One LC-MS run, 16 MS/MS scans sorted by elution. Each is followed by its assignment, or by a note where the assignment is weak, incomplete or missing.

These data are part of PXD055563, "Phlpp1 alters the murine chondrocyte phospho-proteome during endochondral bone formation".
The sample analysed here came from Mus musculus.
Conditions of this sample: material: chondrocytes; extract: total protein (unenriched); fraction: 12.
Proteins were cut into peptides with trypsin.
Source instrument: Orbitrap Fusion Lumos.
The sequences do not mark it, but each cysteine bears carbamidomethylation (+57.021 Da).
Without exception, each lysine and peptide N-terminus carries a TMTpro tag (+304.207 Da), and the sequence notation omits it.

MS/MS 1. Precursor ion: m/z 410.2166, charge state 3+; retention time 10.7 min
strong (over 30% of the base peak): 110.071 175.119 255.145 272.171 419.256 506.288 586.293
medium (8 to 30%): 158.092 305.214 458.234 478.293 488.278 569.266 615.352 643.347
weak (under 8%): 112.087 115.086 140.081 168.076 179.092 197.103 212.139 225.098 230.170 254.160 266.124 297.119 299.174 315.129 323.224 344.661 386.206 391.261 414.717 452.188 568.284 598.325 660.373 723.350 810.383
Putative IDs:
1. NSHQGEPR (prob. 0.99)
Precursor mass error: -0.1 ppm | Explained intensity: 91% | Protein's organism: Homo sapiens
Fragment ions:
110.071 immonium H
112.087 immonium R-NH3
158.092 y1-NH3
175.119 y1
197.103 int SH-CO
225.098 int SH
254.160 y2-H2O
255.145 y2-NH3
266.124 int HQ
272.171 y2
297.119 int QGE-H2O
305.214 whole tag
315.129 int QGE
386.206 b4^2+
391.261 a1
414.717 b5^2+
419.256 b1
452.188 int HQGE
458.234 y4
478.293 a2
488.278 b2-H2O
506.288 b2
568.284 y5-H2O
569.266 y5-NH3
586.293 y5
615.352 a3
643.347 b3
723.350 y6
810.383 y7

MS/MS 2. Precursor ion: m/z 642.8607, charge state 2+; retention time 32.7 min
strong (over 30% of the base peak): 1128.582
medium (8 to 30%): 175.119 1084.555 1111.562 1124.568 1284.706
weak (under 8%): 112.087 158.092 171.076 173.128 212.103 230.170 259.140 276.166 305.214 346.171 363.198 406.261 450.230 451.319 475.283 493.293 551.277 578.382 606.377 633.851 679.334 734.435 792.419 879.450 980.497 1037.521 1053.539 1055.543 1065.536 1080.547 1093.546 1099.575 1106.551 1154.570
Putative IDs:
1. TSLQTSSTR (prob. 0.99)
Precursor mass error: +4.9 ppm | Explained intensity: 29% | Protein's organism: Mus musculus
Fragment ions:
112.087 immonium R-NH3
158.092 y1-NH3
175.119 y1
259.140 y2-NH3
276.166 y2
305.214 whole tag
346.171 y3-NH3
363.198 y3
406.261 b1
450.230 y4
475.283 b2-H2O
493.293 b2
551.277 y5
578.382 a3
606.377 b3
633.851 precursor-H2O^2+
679.334 y6
734.435 b4
792.419 y7
879.450 y8
1284.706 precursor

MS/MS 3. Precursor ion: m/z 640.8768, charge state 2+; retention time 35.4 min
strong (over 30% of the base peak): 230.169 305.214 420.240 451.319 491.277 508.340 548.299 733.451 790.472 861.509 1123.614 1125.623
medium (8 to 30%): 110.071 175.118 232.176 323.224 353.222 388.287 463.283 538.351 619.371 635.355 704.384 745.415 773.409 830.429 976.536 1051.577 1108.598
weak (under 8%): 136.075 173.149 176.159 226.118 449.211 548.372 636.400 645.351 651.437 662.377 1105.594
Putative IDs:
1. DAGPQGK (prob. 0.99)
Precursor mass error: +0.7 ppm | Explained intensity: 50% | Protein's organism: Mus musculus
Fragment ions:
226.118 int PQ
305.214 whole tag
420.240 b1
451.319 y1
463.283 a2
491.277 b2
508.340 y2
548.299 b3
619.371 y3-NH3
636.400 y3
645.351 b4
733.451 y4
745.415 a5
773.409 b5
790.472 y5
830.429 b6
861.509 y6

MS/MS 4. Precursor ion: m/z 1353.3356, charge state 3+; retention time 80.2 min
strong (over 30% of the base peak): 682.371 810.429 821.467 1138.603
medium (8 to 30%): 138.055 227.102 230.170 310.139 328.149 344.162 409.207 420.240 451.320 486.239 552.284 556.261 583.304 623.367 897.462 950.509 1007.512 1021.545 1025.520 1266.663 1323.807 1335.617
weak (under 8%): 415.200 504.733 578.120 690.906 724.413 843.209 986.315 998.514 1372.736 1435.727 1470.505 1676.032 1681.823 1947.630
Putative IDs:
1. DYVQSQLQGSEAAPETVEPSEAPVM(+15.99)AAEPTGDK at M+2 (prob. 0.75)
2. DYVQSQLQGSEAAPETVEPSEAP(+15.99)VMAAEPTGDK at M+2 (prob. 0.15)
The fragments leave the site open.
Protein's organism: Mus musculus
Fragment ions for the first candidate:
227.102 int PE
310.139 int PET-H2O
328.149 int PET
344.162 int PVM(+15.99)
415.200 int APVM(+15.99)
420.240 b1
451.320 y1
486.239 int PVM(+15.99)AA
556.261 int PETVE
583.304 b2
623.367 y3
682.371 b3
724.413 y4
810.429 b4
821.467 y5
897.462 b5
950.509 y6
1007.512 b6-H2O
1021.545 y7
1025.520 b6
1138.603 b7
1266.663 b8
1435.727 y11
1681.823 b13

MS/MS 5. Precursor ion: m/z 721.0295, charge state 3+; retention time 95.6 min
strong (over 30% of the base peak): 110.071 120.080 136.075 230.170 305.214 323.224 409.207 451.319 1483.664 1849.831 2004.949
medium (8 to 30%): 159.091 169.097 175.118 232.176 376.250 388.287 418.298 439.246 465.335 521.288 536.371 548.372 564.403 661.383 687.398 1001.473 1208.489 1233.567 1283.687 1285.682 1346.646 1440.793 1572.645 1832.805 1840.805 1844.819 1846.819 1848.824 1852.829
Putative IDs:
1. TDFFIGGEEGMAEK plus a sodium ion in place of a proton (+21.982 Da), site not determined (prob. 0.40)
2. other (prob. 0.60)
Fragment ions:
120.080 immonium F
305.214 whole tag
451.319 y1
521.288 b2
1233.567 y9
1346.646 y10

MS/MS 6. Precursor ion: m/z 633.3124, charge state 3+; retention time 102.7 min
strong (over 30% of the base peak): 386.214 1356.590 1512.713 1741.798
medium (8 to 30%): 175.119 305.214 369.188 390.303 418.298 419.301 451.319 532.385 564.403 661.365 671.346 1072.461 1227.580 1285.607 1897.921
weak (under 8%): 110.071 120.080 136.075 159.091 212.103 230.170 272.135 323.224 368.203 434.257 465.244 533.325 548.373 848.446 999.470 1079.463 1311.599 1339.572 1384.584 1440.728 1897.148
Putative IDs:
1. EVWEELDGLDPNR + a sodium ion in place of a proton (+21.982 Da) (site open) (prob. 0.90)
Protein's organism: Mus musculus
Fragment ions:
159.091 immonium W
175.119 y1
272.135 y2-NH3
305.214 whole tag
368.203 y3-H2O
369.188 y3-NH3
386.214 y3
434.257 b1
533.325 b2
671.346 y6
848.446 b4
999.470 b5
1227.580 b7
1512.713 b10
1897.921 precursor

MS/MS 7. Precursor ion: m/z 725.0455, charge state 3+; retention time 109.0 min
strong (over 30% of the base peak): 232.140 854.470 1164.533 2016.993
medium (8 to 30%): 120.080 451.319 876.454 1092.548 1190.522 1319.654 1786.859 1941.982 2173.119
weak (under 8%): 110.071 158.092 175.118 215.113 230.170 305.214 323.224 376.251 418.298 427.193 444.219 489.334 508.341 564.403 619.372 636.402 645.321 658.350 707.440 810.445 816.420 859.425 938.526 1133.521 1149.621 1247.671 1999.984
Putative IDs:
1. AIFASGSPFDPVTLPDGR, carrying a sodium ion in place of a proton (+21.982 Da) at an undetermined site (prob. 0.90)
Protein's organism: Mus musculus
Fragment ions:
120.080 immonium F
158.092 y1-NH3
175.118 y1
215.113 y2-NH3
232.140 y2
305.214 whole tag
376.251 b1
427.193 y4-NH3
444.219 y4
489.334 b2
636.402 b3
658.350 y6
707.440 b4
854.470 y8
938.526 b7
1319.654 b10
1941.982 b16
2173.119 precursor

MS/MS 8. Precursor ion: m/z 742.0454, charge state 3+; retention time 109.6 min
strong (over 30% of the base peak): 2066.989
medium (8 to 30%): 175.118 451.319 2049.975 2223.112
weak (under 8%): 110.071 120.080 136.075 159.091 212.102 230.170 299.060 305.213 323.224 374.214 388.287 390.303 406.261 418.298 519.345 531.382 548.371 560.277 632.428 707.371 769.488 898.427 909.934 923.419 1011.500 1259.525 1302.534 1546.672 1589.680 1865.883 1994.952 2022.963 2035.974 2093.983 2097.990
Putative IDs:
1. TLVSTVGSMVFSEGEAQR with a sodium ion in place of a proton (+21.982 Da) (unlocalised) (prob. 0.40)
2. other (prob. 0.60)
Fragment ions:
120.080 immonium F
175.118 y1
305.213 whole tag
374.214 y3
406.261 b1
519.345 b2
560.277 y5
909.934 y17^2+
1302.534 y12-NH3
1589.680 y15-NH3

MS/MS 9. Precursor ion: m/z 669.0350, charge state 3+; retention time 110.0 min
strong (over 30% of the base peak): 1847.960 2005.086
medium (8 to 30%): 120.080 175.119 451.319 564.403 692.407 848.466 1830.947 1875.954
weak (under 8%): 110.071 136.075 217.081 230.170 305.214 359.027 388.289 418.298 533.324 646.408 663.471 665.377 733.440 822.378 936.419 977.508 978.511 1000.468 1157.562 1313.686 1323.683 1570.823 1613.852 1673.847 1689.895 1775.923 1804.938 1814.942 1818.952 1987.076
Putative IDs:
1. SVSSPLLSTDAVSFLR, carrying a sodium ion in place of a proton (+21.982 Da) at an undetermined site (prob. 0.40)
2. other (prob. 0.60)
Fragment ions:
120.080 immonium F
175.119 y1
305.214 whole tag
665.377 b4
692.407 y6
1000.468 y9-NH3
1313.686 b10
1323.683 y12-NH3
1570.823 b13
1613.852 y15
2005.086 precursor

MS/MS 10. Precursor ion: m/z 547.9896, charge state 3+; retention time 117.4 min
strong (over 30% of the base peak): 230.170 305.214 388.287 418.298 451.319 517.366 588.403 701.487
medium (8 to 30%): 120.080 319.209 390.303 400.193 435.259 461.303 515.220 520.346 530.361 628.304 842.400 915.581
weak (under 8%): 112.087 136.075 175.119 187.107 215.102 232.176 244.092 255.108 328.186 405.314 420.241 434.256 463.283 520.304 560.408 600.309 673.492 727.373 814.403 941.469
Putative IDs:
1. LVAIVDVIDQN(-17.03)R (prob. 0.70)
2. LVAIVDVIDQ(-17.03)NR (prob. 0.05)
3. other (prob. 0.25)
The fragments leave the site open.
Fragment ions for the first candidate:
112.087 immonium R-NH3
175.119 y1
187.107 int VD-CO
215.102 int VD
244.092 int DQ
255.108 y2-NH3
305.214 whole tag
328.186 int IVD
390.303 a1
400.193 y3
418.298 b1
515.220 y4
517.366 b2
560.408 a3
588.403 b3
628.304 y5
673.492 a4
701.487 b4
727.373 y6
842.400 y7
915.581 b6
941.469 y8

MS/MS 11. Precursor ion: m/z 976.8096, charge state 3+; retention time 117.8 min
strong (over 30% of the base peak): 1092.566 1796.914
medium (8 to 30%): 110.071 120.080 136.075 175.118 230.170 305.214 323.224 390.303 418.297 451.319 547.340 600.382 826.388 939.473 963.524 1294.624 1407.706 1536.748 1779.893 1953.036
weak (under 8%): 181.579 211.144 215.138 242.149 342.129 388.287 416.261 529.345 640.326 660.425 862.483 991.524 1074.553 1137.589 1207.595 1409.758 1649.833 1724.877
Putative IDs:
1. GYDEGLLTLTPEDWDFCCK at M+1 (prob. 0.60)
2. other (prob. 0.40)
Fragment ions:
120.080 immonium F
136.075 immonium Y
305.214 whole tag
451.319 y1
640.326 b3
826.388 b5
939.473 b6

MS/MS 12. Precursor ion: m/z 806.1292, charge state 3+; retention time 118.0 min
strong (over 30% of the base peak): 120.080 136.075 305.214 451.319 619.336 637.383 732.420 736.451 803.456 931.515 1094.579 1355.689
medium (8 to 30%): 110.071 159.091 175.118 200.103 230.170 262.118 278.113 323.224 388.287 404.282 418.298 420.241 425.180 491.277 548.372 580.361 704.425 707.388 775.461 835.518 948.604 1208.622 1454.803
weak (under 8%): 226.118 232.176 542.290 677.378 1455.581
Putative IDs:
1. N(+0.98)AQLAQYNFILVVGEK (prob. 0.99)
Precursor mass error: -0.1 ppm | Explained intensity: 83%
Fragment ions:
120.080 immonium F
136.075 immonium Y
200.103 int AQ
262.118 int NF
278.113 int YN
305.214 whole tag
420.241 b1
425.180 int YNF
451.319 y1
491.277 b2
580.361 y2
619.336 b3
637.383 y3
704.425 a4
732.420 b4
736.451 y4
775.461 a5
803.456 b5
835.518 y5
931.515 b6
948.604 y6
1094.579 b7
1208.622 b8
1355.689 b9

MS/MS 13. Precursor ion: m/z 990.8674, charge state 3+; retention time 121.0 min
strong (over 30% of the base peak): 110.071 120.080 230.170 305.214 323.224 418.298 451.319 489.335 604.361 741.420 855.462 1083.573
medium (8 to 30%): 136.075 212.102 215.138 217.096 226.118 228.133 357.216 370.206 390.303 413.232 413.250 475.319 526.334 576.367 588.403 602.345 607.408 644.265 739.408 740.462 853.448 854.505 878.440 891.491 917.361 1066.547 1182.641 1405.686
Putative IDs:
1. IAPPGNYDASDVVLELEFEGVK (prob. 0.80)
2. other (prob. 0.20)
Fragment ions:
120.080 immonium F
136.075 immonium Y
305.214 whole tag
390.303 a1
418.298 b1
451.319 y1
489.335 b2
607.408 y3
644.265 int PPGNYD
740.462 b5
854.505 b6
1405.686 b11

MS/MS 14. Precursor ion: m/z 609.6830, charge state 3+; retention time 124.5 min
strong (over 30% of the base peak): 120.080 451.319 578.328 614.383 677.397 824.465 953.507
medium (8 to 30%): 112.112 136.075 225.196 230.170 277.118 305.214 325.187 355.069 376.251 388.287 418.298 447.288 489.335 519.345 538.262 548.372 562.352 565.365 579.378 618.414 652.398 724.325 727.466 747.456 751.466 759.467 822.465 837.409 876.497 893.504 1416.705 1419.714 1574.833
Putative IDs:
1. AAMVFEFLYK (prob. 0.99)
Precursor mass error: -1.4 ppm | Explained intensity: 60% | Protein's organism: Mus musculus
Fragment ions:
120.080 immonium F
136.075 immonium Y
277.118 int FE
305.214 whole tag
376.251 b1
447.288 b2
451.319 y1
578.328 b3
614.383 y2
677.397 b4
727.466 y3
824.465 b5
953.507 b6

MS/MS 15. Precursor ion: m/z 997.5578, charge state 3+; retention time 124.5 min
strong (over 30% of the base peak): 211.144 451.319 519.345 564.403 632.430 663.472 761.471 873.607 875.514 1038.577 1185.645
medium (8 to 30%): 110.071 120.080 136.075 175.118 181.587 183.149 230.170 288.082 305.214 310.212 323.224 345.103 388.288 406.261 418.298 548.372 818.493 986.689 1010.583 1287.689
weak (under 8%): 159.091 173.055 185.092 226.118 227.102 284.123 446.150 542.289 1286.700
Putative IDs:
1. TLLEGGYFTGN(+0.98)GDSSTVLPLVLK (prob. 0.90)
Precursor mass error: +0.2 ppm | Explained intensity: 81% | Protein's organism: Mus musculus
Fragment ions:
120.080 immonium F
136.075 immonium Y
173.055 int GN(+0.98)
183.149 int LP-CO
211.144 int LP
288.082 int N(+0.98)GD
305.214 whole tag
310.212 int VLP
345.103 int GN(+0.98)GD
406.261 b1
451.319 y1
519.345 b2
564.403 y2
632.430 b3
663.472 y3
761.471 b4
818.493 b5
873.607 y5
875.514 b6
986.689 y6
1010.583 a7
1038.577 b7
1185.645 b8
1286.700 b9

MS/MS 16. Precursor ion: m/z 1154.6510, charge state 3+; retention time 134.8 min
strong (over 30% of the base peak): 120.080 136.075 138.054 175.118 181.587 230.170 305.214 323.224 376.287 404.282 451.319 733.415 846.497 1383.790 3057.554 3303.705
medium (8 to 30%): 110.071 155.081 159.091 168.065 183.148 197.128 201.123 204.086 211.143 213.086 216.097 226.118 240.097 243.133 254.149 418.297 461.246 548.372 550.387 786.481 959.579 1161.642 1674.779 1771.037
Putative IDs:
1. GGISNILEEM(+15.99)VVQPLLVSVSALTLATETVR at M+2 (prob. 0.55)
2. other (prob. 0.45)
Fragment ions:
175.118 y1
305.214 whole tag
733.415 b5
846.497 b6
959.579 b7
1161.642 y11